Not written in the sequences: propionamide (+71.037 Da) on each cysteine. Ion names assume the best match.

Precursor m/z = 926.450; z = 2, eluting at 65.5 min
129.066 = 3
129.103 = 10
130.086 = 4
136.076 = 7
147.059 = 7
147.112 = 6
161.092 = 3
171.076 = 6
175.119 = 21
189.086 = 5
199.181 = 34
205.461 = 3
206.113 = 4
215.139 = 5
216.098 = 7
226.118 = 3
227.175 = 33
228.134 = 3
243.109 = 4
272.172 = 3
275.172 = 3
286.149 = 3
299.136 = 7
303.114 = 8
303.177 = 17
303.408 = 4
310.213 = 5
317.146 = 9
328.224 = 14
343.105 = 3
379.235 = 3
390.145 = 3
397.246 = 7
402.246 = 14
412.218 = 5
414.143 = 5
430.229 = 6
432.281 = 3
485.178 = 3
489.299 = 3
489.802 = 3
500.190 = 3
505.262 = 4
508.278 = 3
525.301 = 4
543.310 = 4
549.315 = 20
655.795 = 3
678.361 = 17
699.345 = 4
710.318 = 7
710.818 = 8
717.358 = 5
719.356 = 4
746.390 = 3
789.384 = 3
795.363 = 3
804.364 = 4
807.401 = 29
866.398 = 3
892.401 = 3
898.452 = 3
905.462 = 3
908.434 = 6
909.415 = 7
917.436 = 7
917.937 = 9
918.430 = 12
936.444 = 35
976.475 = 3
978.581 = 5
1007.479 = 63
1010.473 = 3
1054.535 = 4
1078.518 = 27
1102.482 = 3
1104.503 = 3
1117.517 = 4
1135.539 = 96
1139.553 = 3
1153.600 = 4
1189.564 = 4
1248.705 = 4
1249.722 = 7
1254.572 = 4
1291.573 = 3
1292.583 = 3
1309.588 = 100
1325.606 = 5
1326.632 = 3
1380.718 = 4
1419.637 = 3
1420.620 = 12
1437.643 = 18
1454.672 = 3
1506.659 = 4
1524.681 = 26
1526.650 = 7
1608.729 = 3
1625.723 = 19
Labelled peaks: {"175.119": "y1", "303.177": "y2", "402.246": "y3", "549.315": "y4", "678.361": "y5", "807.401": "y6", "936.444": "y7", "1007.479": "y8", "1078.518": "y9", "1135.539": "y10", "1309.588": "y11", "1437.643": "y12", "1524.681": "y13", "1625.723": "y14", "227.175": "b2", "328.224": "b3", "543.310": "b5", "717.358": "b6", "286.149": "y2-NH3", "789.384": "y6-H2O", "918.430": "y7-H2O", "1291.573": "y11-H2O", "1419.637": "y12-H2O", "1420.620": "y12-NH3", "710.318": "y12-H2O 2+", "710.818": "y12-NH3 2+", "1506.659": "y13-H2O", "804.364": "y14-H2O 2+", "310.213": "b3-H2O", "397.246": "b4-H2O", "525.301": "b5-H2O", "699.345": "b6-H2O", "898.452": "b9-H2O", "199.181": "a2", "917.436": "p-H2O 2+", "917.937": "p-NH3 2+", "129.066": "internal GA", "161.092": "internal TS-CO", "171.076": "internal TS-H2O", "189.086": "internal TS", "215.139": "internal LT", "216.098": "internal SQ", "228.134": "internal VQ", "299.136": "internal TSQ-H2O", "303.114": "internal QC", "317.146": "internal TSQ", "390.145": "internal SQC", "430.229": "internal LTSQ", "1292.583": "y11-H2O isotope"}
Likeliest peptide: LLTSQCGAAEEEFVQR [99%]
Chemical formula: C78H126N22O28S; Matched intensity: 79%; Backbone bonds with an ion: 14 of 15; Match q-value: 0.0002; Observed mass: 1850.885 Da; Order taken from the database: none

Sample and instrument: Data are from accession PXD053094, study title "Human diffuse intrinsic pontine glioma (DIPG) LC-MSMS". Species sampled: Homo sapiens. Sample conditions: material: anti-Flag immunoprecipitate from whole-cell lysate; extract: Flag affinity pull-down, SDS-PAGE gel bands. Enzyme: trypsin. Data were collected with HCD fragmentation on Q Exactive HF.